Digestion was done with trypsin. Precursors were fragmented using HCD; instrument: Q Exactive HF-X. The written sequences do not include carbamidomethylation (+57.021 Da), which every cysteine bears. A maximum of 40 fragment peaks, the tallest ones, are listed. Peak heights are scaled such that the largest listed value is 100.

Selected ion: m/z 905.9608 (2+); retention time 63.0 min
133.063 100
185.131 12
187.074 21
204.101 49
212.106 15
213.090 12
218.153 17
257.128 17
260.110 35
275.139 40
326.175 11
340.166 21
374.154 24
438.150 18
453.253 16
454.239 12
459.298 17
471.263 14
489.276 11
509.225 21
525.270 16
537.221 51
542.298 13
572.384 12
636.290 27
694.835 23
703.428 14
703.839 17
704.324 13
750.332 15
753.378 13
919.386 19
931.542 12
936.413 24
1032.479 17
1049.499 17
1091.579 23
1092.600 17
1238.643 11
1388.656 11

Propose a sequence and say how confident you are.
{"ETLDNFCDIMIQIAK": "90%"}

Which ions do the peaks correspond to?
y2 218.15
y4 459.30
y5 572.38
y6 703.43
y8 931.54
y9 1091.58
y10 1238.64
b2-H2O 213.09
b3-H2O 326.18

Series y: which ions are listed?
y2, y4, y5, y6, y8, y9 and y10.

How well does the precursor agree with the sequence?
Theoretical m/z 905.9393; mass error +23.7 ppm.

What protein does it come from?
Probable glycine dehydrogenase (decarboxylating) subunit 2 (gcvPB, A0A2X0QD22, Brochothrix thermosphacta), residues 435 to 449.

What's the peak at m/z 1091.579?
The ion y9 accounts for m/z 1091.579: the last 9 residues (CDIMIQIAK), charge 1+.